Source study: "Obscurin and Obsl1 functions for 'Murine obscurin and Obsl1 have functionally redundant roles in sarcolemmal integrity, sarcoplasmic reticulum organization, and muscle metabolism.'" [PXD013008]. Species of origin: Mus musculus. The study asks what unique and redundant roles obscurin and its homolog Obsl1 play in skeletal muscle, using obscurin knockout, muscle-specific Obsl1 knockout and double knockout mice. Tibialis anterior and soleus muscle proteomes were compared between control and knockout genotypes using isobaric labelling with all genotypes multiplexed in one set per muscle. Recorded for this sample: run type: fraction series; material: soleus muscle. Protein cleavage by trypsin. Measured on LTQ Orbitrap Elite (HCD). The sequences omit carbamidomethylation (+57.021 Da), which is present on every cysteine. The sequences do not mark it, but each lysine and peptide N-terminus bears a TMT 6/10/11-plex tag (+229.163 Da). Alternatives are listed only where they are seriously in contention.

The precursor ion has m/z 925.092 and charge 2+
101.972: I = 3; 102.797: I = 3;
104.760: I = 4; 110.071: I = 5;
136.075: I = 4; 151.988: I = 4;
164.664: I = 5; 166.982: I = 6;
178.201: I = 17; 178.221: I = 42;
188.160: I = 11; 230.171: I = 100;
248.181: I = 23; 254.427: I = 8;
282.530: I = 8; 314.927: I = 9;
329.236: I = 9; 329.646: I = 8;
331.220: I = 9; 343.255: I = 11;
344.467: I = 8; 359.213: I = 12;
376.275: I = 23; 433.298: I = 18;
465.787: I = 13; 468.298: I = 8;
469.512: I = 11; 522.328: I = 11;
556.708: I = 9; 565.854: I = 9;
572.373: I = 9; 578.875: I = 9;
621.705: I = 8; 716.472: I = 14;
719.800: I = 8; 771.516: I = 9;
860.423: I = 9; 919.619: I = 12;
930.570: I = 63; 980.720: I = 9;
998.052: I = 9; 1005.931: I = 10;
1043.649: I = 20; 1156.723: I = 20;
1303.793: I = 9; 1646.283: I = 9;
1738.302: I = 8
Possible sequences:
* EKVDLLFLGK (high)
Matched intensity: 49%; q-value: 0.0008; Precursor neutral mass: 1848.169 Da
Assignments: y1 (376.28) | y2 (433.30) | y6 (919.62) | b1 (359.21) | b2 (716.47) | b4 (930.57) | b5 (1043.65) | b5++ (522.33) | b6 (1156.72) | b6++ (578.88) | b7 (1303.79) | a1 (331.22) | whole tag (230.17)